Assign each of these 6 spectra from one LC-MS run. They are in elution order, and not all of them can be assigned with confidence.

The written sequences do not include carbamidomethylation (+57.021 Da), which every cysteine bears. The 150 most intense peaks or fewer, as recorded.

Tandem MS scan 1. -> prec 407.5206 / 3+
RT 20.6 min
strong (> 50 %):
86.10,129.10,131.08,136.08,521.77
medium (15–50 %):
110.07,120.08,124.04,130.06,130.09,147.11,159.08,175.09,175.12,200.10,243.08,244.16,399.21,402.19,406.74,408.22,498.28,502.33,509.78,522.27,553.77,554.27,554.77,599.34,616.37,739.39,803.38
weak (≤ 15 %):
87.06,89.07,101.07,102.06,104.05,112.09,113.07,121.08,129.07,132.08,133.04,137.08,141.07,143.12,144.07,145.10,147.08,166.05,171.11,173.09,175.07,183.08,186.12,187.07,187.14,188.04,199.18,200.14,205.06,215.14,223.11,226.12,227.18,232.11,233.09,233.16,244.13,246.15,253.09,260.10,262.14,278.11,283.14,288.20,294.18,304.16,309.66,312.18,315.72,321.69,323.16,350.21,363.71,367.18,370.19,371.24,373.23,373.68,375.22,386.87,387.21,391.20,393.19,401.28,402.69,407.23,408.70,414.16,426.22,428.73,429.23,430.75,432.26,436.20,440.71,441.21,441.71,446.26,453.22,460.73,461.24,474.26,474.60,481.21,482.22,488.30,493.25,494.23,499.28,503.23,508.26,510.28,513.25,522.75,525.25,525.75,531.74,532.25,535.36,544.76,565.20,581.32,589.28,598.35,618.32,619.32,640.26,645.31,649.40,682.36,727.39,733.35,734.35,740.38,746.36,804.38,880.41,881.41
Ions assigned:
m/z 175.12: y1+ +R
m/z 304.16: y2+ +E
m/z 432.26: y3+ +K
m/z 618.32: y5+ +GE
m/z 309.66: y5++
m/z 733.35: y6+ +D
m/z 367.18: y6++
m/z 880.41: y7+ +F
m/z 440.71: y7++
m/z 175.07: b2+ +SS
m/z 147.08: a2+
m/z 102.06: imm(E)
m/z 112.09: imm(R-NH3)
m/z 120.08: imm(F)
m/z 136.08: imm(Y)
m/z 121.08: imm(F) 13C
m/z 137.08: imm(Y) 13C
m/z 441.21: y7++ 13C
m/z 441.71: y7++ 13C2
m/z 619.32: y5+ 13C
m/z 734.35: y6+ 13C
m/z 881.41: y7+ 13C
Possible identities:
#1 SSYFDGEKER isolated at M+3	unlikely

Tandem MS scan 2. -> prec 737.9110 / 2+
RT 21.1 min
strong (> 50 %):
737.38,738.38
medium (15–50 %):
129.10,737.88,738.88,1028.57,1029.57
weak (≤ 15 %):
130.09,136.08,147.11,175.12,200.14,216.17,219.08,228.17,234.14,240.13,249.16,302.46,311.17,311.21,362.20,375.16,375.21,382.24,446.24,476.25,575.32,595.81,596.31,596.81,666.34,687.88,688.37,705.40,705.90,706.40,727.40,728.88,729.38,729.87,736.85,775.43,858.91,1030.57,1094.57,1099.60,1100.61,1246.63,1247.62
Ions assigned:
m/z 147.11: y1+ +K
m/z 362.20: y3+ +SQ
m/z 476.25: y4+ +N
m/z 575.32: y5+ +V
m/z 775.43: y7+ +TV
m/z 1028.57: y10+ +PGV
m/z 1099.60: y11+ +A
m/z 1246.63: y12+ +M[+15.9949]
m/z 687.88: y13++ +K
m/z 228.17: b2+ +VK
m/z 375.21: b3+ +M[+15.9949]
m/z 446.24: b4+ +A
m/z 129.10: y1-H2O+
m/z 130.09: y1-NH3+
m/z 311.21: b3-CH4SO+
m/z 382.24: b4-CH4SO+
m/z 705.40: precursor-CH4SO++
m/z 728.88: precursor-NH3++
m/z 219.08: internal M[+15.9949]A
m/z 688.37: y13++ 13C
m/z 705.90: precursor-CH4SO++ 13C
m/z 706.40: precursor-CH4SO++ 13C2
m/z 729.38: precursor-NH3++ 13C
m/z 1029.57: y10+ 13C
m/z 1030.57: y10+ 13C2
m/z 1100.61: y11+ 13C
Possible identities:
#1 VKM[+15.9949]APGVTVVNSQK isolated at M+1	confident
Matched intensity: 39%
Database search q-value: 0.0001
Species: Nasonia vitripennis
Order not fixed by the main ion series: P5-V7, T8-V9, S12-Q13

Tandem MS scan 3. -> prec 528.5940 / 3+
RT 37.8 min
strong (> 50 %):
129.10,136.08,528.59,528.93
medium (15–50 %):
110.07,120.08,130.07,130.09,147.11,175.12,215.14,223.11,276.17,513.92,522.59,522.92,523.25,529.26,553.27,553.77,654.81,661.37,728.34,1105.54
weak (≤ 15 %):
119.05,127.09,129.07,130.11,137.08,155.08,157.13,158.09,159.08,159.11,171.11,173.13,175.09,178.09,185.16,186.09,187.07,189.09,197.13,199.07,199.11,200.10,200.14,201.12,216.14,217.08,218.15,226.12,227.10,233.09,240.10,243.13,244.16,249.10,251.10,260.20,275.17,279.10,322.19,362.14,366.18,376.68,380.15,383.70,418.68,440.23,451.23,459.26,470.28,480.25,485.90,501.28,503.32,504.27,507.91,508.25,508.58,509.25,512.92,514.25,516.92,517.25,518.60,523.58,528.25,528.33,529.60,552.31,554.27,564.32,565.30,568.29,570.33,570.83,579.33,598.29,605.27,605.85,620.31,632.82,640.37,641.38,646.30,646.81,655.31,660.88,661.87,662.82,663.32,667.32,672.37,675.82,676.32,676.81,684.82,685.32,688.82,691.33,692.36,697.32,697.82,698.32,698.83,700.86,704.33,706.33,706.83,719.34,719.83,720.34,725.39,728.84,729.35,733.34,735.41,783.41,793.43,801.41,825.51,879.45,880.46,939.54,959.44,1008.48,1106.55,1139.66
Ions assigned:
m/z 147.11: y1+ +K
m/z 218.15: y2+ +A
m/z 501.28: y4+ +PW
m/z 879.45: y8+
m/z 440.23: y8++
m/z 1008.48: y9+ +E
m/z 1105.54: y10+ +P
m/z 553.27: y10++
m/z 667.32: y12++ +EV
m/z 251.10: b2+ +YS
m/z 380.15: b3+ +E
m/z 719.34: b13++
m/z 129.10: y1-H2O+
m/z 130.09: y1-NH3+
m/z 200.14: y2-H2O+
m/z 201.12: y2-NH3+
m/z 233.09: b2-H2O+
m/z 362.14: b3-H2O+
m/z 223.11: a2+
m/z 522.59: precursor-H2O+++
m/z 522.92: precursor-NH3+++
m/z 605.27: internal PESGPH
m/z 110.07: imm(H)
m/z 136.08: imm(Y)
m/z 130.11: y1-H2O+ 13C
m/z 137.08: imm(Y) 13C
m/z 523.25: precursor-NH3+++ 13C
m/z 523.58: precursor-NH3+++ 13C2
m/z 553.77: y10++ 13C
m/z 554.27: y10++ 13C2
m/z 719.83: b13++ 13C
m/z 720.34: b13++ 13C2
m/z 880.46: y8+ 13C
m/z 1106.55: y10+ 13C
Possible identities:
#1 YSEVPESGPHPWAK	probable
Matched intensity: 36%
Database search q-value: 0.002
Species: Nasonia vitripennis
Order not fixed by the main ion series: Y1-S2, S7-H10, P11-W12

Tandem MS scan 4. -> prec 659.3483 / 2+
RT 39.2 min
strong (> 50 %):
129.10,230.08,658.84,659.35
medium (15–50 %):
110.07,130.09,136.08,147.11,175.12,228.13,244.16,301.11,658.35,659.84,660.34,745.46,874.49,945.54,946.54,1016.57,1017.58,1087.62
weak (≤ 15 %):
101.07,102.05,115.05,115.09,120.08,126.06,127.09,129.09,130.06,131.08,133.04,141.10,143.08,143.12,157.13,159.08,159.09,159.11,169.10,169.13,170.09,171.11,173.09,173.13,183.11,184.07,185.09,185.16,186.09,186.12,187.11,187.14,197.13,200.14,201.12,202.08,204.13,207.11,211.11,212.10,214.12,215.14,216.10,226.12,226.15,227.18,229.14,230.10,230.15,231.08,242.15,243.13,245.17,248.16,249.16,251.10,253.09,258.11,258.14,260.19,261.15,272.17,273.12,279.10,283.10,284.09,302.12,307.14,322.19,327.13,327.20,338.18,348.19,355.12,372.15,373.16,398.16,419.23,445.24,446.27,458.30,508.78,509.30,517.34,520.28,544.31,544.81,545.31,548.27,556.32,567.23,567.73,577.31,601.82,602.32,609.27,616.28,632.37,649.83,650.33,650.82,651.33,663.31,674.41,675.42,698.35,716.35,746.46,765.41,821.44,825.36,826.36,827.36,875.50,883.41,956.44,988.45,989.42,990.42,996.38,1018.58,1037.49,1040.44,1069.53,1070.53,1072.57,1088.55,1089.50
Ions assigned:
m/z 147.11: y1+ +K
m/z 248.16: y2+ +T
m/z 517.34: y4+ +RI
m/z 632.37: y5+ +D
m/z 745.46: y6+ +L
m/z 874.49: y7+ +E
m/z 945.54: y8+ +A
m/z 1016.57: y9+ +A
m/z 508.78: y9++
m/z 1087.62: y10+ +A
m/z 544.31: y10++
m/z 601.82: y11++ +D
m/z 230.08: b2+ +ND
m/z 301.11: b3+ +A
m/z 372.15: b4+ +A
m/z 956.44: b9+
m/z 1069.53: b10+ +I
m/z 129.10: y1-H2O+
m/z 130.09: y1-NH3+
m/z 230.15: y2-H2O+
m/z 283.10: b3-H2O+
m/z 284.09: b3-NH3+
m/z 355.12: b4-NH3+
m/z 202.08: a2+
m/z 273.12: a3+
m/z 649.83: precursor-H2O++
m/z 650.33: precursor-NH3++
m/z 658.84: precursor++
m/z 214.12: internal AAA
m/z 258.11: internal DAA
m/z 102.05: imm(E)
m/z 231.08: b2+ 13C
m/z 302.12: b3+ 13C
m/z 544.81: y10++ 13C
m/z 545.31: y10++ 13C2
m/z 602.32: y11++ 13C
m/z 659.35: precursor++ 13C
m/z 659.84: precursor++ 13C2
m/z 660.34: precursor++ 13C3
m/z 746.46: y6+ 13C
m/z 875.50: y7+ 13C
m/z 946.54: y8+ 13C
m/z 1017.58: y9+ 13C
m/z 1018.58: y9+ 13C2
m/z 1070.53: b10+ 13C
Possible identities:
#1 NDAAAELDRITK isolated at M+1	confident
Matched intensity: 56%
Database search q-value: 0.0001
Species: Nasonia vitripennis
Order not fixed by the main ion series: none

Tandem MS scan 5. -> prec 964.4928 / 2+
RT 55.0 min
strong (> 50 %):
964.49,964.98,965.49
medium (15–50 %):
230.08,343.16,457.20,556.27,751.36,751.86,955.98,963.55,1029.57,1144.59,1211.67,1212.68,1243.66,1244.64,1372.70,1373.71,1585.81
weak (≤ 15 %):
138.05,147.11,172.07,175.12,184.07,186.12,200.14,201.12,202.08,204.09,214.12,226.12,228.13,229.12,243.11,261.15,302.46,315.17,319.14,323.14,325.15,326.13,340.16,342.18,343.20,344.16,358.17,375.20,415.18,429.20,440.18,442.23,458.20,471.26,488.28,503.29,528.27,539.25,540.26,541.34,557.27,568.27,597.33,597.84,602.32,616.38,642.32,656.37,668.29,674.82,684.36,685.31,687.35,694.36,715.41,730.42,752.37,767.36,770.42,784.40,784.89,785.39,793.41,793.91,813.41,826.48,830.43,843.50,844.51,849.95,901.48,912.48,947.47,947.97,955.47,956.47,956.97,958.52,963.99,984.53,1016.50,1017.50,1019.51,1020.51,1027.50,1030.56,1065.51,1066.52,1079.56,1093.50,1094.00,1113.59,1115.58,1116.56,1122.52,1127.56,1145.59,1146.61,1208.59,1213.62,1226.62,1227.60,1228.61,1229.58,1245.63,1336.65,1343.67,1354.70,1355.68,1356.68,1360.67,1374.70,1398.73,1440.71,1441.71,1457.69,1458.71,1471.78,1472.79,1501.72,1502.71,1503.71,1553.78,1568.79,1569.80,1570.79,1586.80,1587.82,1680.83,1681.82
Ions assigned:
m/z 147.11: y1+ +K
m/z 503.29: y4+ +NNK
m/z 616.38: y5+ +L
m/z 730.42: y6+ +N
m/z 843.50: y7+ +L
m/z 958.52: y8+ +D
m/z 1029.57: y9+ +A
m/z 1144.59: y10+ +D
m/z 1243.66: y11+ +V
m/z 1372.70: y12+ +E
m/z 1471.78: y13+ +V
m/z 1585.81: y14+ +N
m/z 793.41: y14++
m/z 849.95: y15++ +I
m/z 230.08: b2+ +ND
m/z 343.16: b3+ +I
m/z 457.20: b4+ +N
m/z 556.27: b5+ +V
m/z 685.31: b6+ +E
m/z 826.48: y7-NH3+
m/z 471.26: y8-NH3++
m/z 1127.56: y10-NH3+
m/z 1354.70: y12-H2O+
m/z 1355.68: y12-NH3+
m/z 1568.79: y14-NH3+
m/z 325.15: b3-H2O+
m/z 326.13: b3-NH3+
m/z 440.18: b4-NH3+
m/z 539.25: b5-NH3+
m/z 668.29: b6-NH3+
m/z 767.36: b7-NH3+
m/z 202.08: a2+
m/z 315.17: a3+
m/z 955.98: precursor-NH3++
m/z 964.49: precursor++
m/z 186.12: internal NV-CO
m/z 200.14: internal IN-CO
m/z 201.12: internal DI-CO
m/z 214.12: internal NV
m/z 228.13: internal IN
m/z 229.12: internal DI
m/z 342.18: internal NLN
m/z 415.18: internal EVDA
m/z 442.23: internal DINV
m/z 344.16: b3+ 13C
m/z 458.20: b4+ 13C
m/z 793.91: y14++ 13C
m/z 844.51: y7+ 13C
m/z 956.47: precursor-NH3++ 13C
m/z 956.97: precursor-NH3++ 13C2
m/z 964.98: precursor++ 13C
m/z 965.49: precursor++ 13C2
m/z 1145.59: y10+ 13C
m/z 1146.61: y10+ 13C2
m/z 1356.68: y12-NH3+ 13C
m/z 1373.71: y12+ 13C
m/z 1374.70: y12+ 13C2
m/z 1472.79: y13+ 13C
m/z 1569.80: y14-NH3+ 13C
m/z 1570.79: y14-NH3+ 13C2
m/z 1586.80: y14+ 13C
m/z 1587.82: y14+ 13C2
Possible identities:
#1 NDINVEVDADLNLNNKK	probable
Matched intensity: 63%
Order not fixed by the main ion series: N1-D2, N14-K16

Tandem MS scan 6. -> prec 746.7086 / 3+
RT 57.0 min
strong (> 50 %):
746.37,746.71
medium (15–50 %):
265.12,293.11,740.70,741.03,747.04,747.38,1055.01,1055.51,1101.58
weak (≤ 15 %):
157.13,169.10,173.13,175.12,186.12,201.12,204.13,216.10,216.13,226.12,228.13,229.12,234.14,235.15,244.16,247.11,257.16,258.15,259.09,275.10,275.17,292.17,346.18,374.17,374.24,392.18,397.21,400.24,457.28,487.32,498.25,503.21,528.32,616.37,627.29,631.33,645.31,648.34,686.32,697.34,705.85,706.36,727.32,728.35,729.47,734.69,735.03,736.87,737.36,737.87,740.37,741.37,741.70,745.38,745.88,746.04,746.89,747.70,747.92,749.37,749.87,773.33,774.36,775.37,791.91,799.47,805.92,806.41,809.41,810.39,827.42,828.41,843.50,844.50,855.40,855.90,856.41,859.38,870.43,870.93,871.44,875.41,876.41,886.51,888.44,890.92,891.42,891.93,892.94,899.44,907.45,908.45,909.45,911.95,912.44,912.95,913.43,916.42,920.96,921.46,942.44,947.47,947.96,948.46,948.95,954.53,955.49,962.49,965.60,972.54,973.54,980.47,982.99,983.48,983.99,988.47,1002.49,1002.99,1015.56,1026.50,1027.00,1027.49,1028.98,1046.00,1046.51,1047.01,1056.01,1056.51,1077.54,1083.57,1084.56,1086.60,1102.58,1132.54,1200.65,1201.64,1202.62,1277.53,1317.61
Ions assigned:
m/z 234.14: y2+ +SK
m/z 397.21: y3+ +Y
m/z 498.25: y4+ +T
m/z 627.29: y5+ +E
m/z 740.37: y6+ +I
m/z 827.42: y7+ +S
m/z 942.44: y8+ +D
m/z 855.40: y14++
m/z 890.92: y15++ +A
m/z 947.47: y16++ +L
m/z 982.99: y17++ +A
m/z 1026.50: y18++ +S
m/z 1055.01: y19++ +G
m/z 186.12: b2+ +KG
m/z 457.28: b5+ +SAL
m/z 528.32: b6+ +A
m/z 648.34: b12++
m/z 705.85: b13++ +D
m/z 749.37: b14++ +S
m/z 805.92: b15++ +I
m/z 870.43: b16++ +E
m/z 920.96: b17++ +T
m/z 1002.49: b18++ +Y
m/z 1046.00: b19++ +S
m/z 216.13: y2-H2O+
m/z 809.41: y7-H2O+
m/z 810.39: y7-NH3+
m/z 169.10: b2-NH3+
m/z 697.34: b13-NH3++
m/z 911.95: b17-H2O++
m/z 912.44: b17-NH3++
m/z 740.70: precursor-NH3+++
m/z 746.37: precursor+++
m/z 216.10: internal GSA
m/z 235.15: y2+ 13C
m/z 706.36: b13++ 13C
m/z 741.03: precursor-NH3+++ 13C
m/z 741.37: precursor-NH3+++ 13C2
m/z 741.70: precursor-NH3+++ 13C3
m/z 746.71: precursor+++ 13C
m/z 747.04: precursor+++ 13C2
m/z 747.38: precursor+++ 13C3
m/z 749.87: b14++ 13C
m/z 806.41: b15++ 13C
m/z 828.41: y7+ 13C
m/z 855.90: y14++ 13C
m/z 870.93: b16++ 13C
m/z 871.44: b16++ 13C2
m/z 891.42: y15++ 13C
m/z 891.93: y15++ 13C2
m/z 921.46: b17++ 13C
m/z 947.96: y16++ 13C
m/z 948.46: y16++ 13C2
m/z 983.48: y17++ 13C
m/z 983.99: y17++ 13C2
m/z 1002.99: b18++ 13C
m/z 1027.00: y18++ 13C
m/z 1046.51: b19++ 13C
m/z 1047.01: b19++ 13C2
m/z 1055.51: y19++ 13C
m/z 1056.01: y19++ 13C2
m/z 1056.51: y19++ 13C3
Possible identities:
#1 KGSALAYLGRYDDSIETYSK isolated at M+1	confident
Matched intensity: 60%
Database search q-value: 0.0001
Species: Nasonia vitripennis
Order not fixed by the main ion series: Y7-D12

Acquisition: The specimen is from Nasonia vitripennis. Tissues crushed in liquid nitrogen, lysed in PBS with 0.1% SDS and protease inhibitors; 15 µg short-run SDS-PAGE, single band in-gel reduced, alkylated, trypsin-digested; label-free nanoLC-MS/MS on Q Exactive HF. Protease for the digest: trypsin. Mass spectrometer used: Q Exactive HF.